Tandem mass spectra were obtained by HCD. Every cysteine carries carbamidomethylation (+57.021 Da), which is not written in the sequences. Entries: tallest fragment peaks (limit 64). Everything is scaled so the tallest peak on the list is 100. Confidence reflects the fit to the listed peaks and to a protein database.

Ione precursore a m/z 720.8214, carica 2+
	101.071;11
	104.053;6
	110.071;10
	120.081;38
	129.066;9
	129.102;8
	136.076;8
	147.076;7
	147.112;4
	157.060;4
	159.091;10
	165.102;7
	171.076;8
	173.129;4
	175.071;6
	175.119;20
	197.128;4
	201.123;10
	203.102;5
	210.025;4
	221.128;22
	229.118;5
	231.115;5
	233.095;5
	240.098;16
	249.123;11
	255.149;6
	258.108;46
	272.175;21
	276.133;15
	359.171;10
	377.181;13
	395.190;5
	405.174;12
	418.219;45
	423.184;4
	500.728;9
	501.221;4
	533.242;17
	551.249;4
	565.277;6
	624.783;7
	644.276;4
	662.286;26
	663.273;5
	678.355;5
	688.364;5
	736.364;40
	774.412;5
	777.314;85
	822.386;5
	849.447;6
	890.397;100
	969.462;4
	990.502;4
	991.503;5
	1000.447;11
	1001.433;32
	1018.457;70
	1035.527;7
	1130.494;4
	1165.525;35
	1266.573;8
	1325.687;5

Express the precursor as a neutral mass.
The m/z less the proton mass (1.00728), all multiplied by 2, is 1439.628 Da.

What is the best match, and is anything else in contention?
* SSTFQIDEDGWR (secure, 99%)

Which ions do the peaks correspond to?
101.071 imm(Q), 120.081 imm(F), 147.076 a2, 157.060 b2-H2O, 159.091 imm(W), 175.071 b2, 175.119 y1, 201.123 internal ID-CO, 221.128 internal TF-CO, 229.118 internal ID, 249.123 internal TF, 258.108 b3-H2O, 276.133 internal FQ, 359.171 internal TFQ-H2O, 377.181 internal TFQ, 395.190 a4, 405.174 b4-H2O, 418.219 y3, 423.184 b4, 500.728 y8-H2O 2+, 501.221 y8-NH3 2+, 533.242 y4, 551.249 b5, 624.783 y10-H2O 2+, 644.276 y5-H2O, 662.286 y5, 777.314 y6, 890.397 y7, 1000.447 y8-H2O, 1001.433 y8-NH3, 1018.457 y8, 1165.525 y9, 1266.573 y10

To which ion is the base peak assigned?
The ion y7 gives the peak at m/z 890.397; it corresponds to the last 7 residues (IDEDGWR), charge 1+.

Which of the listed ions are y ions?
y1, y3, y4, y5, y6, y7, y8, y9 and y10.